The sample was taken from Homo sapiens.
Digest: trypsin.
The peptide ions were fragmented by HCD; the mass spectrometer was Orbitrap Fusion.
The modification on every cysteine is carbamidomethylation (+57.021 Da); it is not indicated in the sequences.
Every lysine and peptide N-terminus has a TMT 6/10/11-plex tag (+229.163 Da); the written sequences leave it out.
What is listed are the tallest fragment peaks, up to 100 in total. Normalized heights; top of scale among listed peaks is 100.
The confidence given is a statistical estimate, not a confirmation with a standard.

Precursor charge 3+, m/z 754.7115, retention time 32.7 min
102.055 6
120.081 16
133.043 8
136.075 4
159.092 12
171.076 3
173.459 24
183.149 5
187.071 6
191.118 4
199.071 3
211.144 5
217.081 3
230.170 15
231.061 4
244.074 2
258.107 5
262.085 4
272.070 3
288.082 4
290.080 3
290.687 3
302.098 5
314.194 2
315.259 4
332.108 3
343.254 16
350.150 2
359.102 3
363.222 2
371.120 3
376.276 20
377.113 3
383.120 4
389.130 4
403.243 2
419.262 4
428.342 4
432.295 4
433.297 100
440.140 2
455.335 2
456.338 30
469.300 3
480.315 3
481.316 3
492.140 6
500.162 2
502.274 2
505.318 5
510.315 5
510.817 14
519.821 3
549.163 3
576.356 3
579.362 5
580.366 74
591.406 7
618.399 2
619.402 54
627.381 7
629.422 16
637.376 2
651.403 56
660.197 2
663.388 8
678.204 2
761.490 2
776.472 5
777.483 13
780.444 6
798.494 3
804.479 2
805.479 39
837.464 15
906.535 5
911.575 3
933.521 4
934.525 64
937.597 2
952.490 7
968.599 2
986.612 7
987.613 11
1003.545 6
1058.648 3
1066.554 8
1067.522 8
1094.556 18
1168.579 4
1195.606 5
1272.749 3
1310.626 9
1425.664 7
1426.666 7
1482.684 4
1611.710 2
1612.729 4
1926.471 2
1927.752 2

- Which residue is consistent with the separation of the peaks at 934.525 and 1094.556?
  For a gap of 160.031, the match is cysteine (C) with carbamidomethylation, with residue mass 160.031.

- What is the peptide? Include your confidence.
  LIYWECTDDGEAFGK - secure

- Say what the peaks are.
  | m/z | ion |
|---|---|
| 102.055 | imm E |
| 120.081 | imm F |
| 133.043 | imm C(cam) |
| 136.075 | imm Y |
| 159.092 | imm W |
| 187.071 | internal GE |
| 199.071 | internal TD-18 |
| 217.081 | internal TD |
| 230.170 | cleaved tag |
| 231.061 | internal DD |
| 244.074 | internal CT-18 |
| 258.107 | internal GEA |
| 262.085 | internal CT |
| 272.070 | internal EC-18 |
| 288.082 | internal DDG |
| 290.080 | internal EC |
| 290.687 | y3^2+ |
| 302.098 | internal DGE |
| 315.259 | a1 |
| 332.108 | internal TDD |
| 343.254 | b1 |
| 350.150 | internal YW |
| 359.102 | internal CTD-18 |
| 376.276 | y1 |
| 377.113 | internal CTD |
| 389.130 | internal TDDG |
| 428.342 | a2 |
| 433.297 | y2 |
| 456.338 | b2 |
| 492.140 | internal CTDD |
| 580.366 | y3 |
| 591.406 | a3 |
| 619.402 | b3 |
| 651.403 | y4 |
| 777.483 | a4 |
| 780.444 | y5 |
| 805.479 | b4 |
| 837.464 | y6 |
| 934.525 | b5 |
| 952.490 | y7 |
| 1066.554 | a6 |
| 1067.522 | y8 |
| 1094.556 | b6 |
| 1168.579 | y9 |
| 1195.606 | b7 |
| 1310.626 | b8 |
| 1425.664 | b9 |
| 1426.666 | b9 M+1 |
| 1482.684 | b10 |
| 1611.710 | b11 |
Probably mixed in: IHFPLVTYAPIISAEK/3 at m/z 753.12, with b2 480.315, y2 505.318, y3 576.356, b3 627.381, y4 663.388, y5 776.472, y7 986.612